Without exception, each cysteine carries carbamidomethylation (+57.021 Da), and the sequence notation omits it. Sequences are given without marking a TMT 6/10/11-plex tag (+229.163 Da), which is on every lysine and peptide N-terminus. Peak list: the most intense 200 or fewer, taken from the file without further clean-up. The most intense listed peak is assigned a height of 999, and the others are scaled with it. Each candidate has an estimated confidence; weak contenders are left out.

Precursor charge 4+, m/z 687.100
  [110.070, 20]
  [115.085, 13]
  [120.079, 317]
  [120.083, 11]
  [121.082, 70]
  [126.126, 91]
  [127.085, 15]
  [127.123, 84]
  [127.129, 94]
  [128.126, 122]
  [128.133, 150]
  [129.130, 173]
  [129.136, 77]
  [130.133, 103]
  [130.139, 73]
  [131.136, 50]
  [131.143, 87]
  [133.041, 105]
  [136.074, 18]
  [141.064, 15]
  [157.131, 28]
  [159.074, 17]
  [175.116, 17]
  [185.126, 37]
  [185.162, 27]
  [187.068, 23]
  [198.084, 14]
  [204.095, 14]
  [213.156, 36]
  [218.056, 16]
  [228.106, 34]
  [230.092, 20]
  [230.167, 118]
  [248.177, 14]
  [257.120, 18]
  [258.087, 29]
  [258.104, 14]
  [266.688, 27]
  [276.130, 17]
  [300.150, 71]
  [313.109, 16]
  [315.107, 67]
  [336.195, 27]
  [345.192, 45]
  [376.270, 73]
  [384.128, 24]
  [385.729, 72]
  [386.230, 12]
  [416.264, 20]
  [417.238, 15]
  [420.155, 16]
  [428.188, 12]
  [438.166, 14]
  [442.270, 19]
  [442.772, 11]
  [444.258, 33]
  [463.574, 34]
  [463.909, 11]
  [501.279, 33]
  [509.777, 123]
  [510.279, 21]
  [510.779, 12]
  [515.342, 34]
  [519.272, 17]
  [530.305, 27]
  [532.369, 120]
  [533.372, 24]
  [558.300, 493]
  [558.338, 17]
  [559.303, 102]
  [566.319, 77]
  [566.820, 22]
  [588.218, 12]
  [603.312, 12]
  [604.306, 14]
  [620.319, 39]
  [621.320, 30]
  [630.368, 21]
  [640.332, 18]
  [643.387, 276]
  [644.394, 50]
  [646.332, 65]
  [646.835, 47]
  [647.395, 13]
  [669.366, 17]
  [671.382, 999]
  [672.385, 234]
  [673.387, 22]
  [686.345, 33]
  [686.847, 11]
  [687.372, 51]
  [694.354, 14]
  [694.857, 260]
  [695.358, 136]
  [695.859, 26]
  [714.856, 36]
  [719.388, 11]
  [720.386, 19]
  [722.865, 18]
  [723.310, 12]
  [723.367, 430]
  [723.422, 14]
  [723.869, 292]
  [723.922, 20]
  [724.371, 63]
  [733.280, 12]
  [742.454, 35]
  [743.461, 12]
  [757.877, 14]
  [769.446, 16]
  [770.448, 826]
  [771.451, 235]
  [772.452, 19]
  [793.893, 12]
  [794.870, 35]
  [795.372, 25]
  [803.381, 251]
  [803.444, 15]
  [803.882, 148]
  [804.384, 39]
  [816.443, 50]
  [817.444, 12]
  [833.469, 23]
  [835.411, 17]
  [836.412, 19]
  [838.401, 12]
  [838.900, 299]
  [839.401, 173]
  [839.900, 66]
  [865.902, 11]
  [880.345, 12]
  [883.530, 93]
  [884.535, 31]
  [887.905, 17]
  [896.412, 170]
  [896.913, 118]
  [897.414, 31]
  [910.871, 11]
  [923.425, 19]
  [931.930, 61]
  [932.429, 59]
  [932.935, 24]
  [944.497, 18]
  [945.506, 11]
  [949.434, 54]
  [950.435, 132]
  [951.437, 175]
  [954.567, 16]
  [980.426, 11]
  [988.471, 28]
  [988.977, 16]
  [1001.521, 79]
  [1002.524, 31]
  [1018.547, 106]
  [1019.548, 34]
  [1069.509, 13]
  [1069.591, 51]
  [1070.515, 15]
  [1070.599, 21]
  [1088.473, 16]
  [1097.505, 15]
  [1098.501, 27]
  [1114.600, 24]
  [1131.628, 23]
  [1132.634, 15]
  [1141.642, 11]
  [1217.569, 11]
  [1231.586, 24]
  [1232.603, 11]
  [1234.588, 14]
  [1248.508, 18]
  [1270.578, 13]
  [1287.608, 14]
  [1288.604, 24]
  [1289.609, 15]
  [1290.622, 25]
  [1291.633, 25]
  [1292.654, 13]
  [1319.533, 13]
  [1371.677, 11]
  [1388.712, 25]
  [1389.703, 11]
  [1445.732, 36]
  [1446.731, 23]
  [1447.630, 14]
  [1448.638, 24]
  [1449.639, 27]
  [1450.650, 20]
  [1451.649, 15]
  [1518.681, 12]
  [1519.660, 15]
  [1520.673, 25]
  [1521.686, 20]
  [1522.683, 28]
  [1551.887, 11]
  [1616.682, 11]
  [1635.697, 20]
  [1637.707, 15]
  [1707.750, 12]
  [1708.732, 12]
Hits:
1) DVGGIVLAN(+0.98)ACGPCIGQWDRK (99%)
PTMs: deamidation on N9; Calculated mass: 2744.4144 Da; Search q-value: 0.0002; Stretches of unproven order: G16-Q17
Annotated peaks: 126.126 = tag reporter | 127.123 = tag reporter | 127.129 = tag reporter | 128.126 = tag reporter | 128.133 = tag reporter | 129.130 = tag reporter | 129.136 = tag reporter | 130.133 = tag reporter | 130.139 = tag reporter | 131.136 = tag reporter | 131.143 = tag reporter | 133.041 = imm(C(cam)) | 157.131 = internal-LA-CO | 159.074 = internal-AN(+0.98)-CO | 185.126 = internal-LA | 185.162 = internal-IV-CO | 187.068 = internal-AN(+0.98) | 213.156 = internal-IV | 218.056 = internal-CG | 230.092 = internal-PC-CO | 230.167 = intact tag | 258.087 = internal-PC | 258.104 = internal-AN(+0.98)A | 266.688 = y2²⁺ | 300.150 = internal-LAN(+0.98) | 315.107 = internal-CGP | 345.192 = b1 | 376.270 = y1 | 416.264 = a2 | 417.238 = y4²⁺ | 428.188 = internal-GPCI | 444.258 = b2 | 463.574 = y9³⁺ | 463.909 = y9³⁺ M+1 | 501.279 = b3 | 509.777 = y6²⁺ | 510.279 = y6²⁺ M+1 | 510.779 = y6²⁺ M+2 | 515.342 = y2-NH3 | 530.305 = a4 | 532.369 = y2 | 533.372 = y2 M+1 | 558.300 = b4 | 559.303 = b4 M+1 | 566.319 = y7²⁺ | 566.820 = y7²⁺ M+1 | 630.368 = y3-NH3 | 643.387 = a5 | 644.394 = a5 M+1 | 646.332 = y8²⁺ | 646.835 = y8²⁺ M+1 | 647.395 = y3 | 671.382 = b5 | 672.385 = b5 M+1 | 673.387 = b5 M+2 | 694.857 = y9²⁺ | 695.358 = y9²⁺ M+1 | 695.859 = y9²⁺ M+2 | 714.856 = y10-NH3²⁺ | 723.367 = y10²⁺ | 723.869 = y10²⁺ M+1 | 724.371 = y10²⁺ M+2 | 742.454 = a6 | 743.461 = a6 M+1 | 770.448 = b6 | 771.451 = b6 M+1 | 772.452 = b6 M+2 | 794.870 = y11-NH3²⁺ | 795.372 = y11-NH3²⁺ M+1 | 803.381 = y11²⁺ | 803.882 = y11²⁺ M+1 | 804.384 = y11²⁺ M+2 | 816.443 = y4-NH3 | 817.444 = y4-NH3 M+1 | 833.469 = y4 | 838.900 = y12²⁺ | 839.401 = y12²⁺ M+1 | 839.900 = y12²⁺ M+2 | 883.530 = b7 | 884.535 = b7 M+1 | 887.905 = y13-NH3²⁺ | 896.412 = y13²⁺ | 896.913 = y13²⁺ M+1 | 897.414 = y13²⁺ M+2 | 923.425 = y14-NH3²⁺ | 931.930 = y14²⁺ | 932.429 = y14²⁺ M+1 | 932.935 = y14²⁺ M+2 | 944.497 = y5-NH3 | 945.506 = y5-NH3 M+1 | 954.567 = b8 | 988.471 = y15²⁺ | 988.977 = y15²⁺ M+1 | 1001.521 = y6-NH3 | 1002.524 = y6-NH3 M+1 | 1018.547 = y6 | 1019.548 = y6 M+1 | 1069.591 = b9 | 1070.599 = b9 M+1 | 1114.600 = y7-NH3 | 1131.628 = y7 | 1132.634 = y7 M+1 | 1371.677 = y9-NH3 | 1388.712 = y9 | 1389.703 = y9 M+1 | 1445.732 = y10 | 1446.731 = y10 M+1

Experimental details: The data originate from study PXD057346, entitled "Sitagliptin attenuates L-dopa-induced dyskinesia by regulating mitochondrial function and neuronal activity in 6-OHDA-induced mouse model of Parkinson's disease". The sample under study is from Mus musculus. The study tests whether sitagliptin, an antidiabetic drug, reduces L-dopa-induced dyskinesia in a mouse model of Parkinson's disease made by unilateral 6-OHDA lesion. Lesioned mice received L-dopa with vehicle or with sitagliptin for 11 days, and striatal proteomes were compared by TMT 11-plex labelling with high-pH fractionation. Sample details: run type: fraction series; material: striatum; mixed conditions: vehicle + L-dopa and sitagliptin + L-dopa; fraction: fraction 05. Peptides were generated by digestion with trypsin. Spectra were acquired by HCD fragmentation; the instrument was Orbitrap Exploris 240.